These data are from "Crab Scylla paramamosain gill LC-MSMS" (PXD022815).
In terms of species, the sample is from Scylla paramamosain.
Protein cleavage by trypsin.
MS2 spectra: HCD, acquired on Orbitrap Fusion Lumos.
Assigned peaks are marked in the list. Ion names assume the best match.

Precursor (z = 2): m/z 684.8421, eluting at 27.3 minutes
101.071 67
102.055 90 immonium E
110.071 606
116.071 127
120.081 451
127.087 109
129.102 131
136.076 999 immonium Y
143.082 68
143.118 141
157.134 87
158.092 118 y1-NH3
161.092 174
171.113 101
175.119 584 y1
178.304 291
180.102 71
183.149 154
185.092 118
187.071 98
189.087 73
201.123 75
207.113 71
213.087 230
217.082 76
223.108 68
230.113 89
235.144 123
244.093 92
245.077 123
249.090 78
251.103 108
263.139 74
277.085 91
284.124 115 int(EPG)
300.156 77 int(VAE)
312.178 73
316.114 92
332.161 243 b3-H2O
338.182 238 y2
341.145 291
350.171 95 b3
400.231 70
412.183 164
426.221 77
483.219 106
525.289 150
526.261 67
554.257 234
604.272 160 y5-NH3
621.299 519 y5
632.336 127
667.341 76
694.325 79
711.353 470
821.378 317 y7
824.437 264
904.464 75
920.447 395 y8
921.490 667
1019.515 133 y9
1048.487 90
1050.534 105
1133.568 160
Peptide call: VSYVVAEPGEYR [99%]
Molecular formula: C62H93N15O20; Theoretical neutral mass: 1367.6721 Da; Precursor mass error: -1.8 ppm; Share of listed intensity explained: 35%; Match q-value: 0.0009; Precursor neutral mass: 1367.670 Da; Termini: one end was not made by the enzyme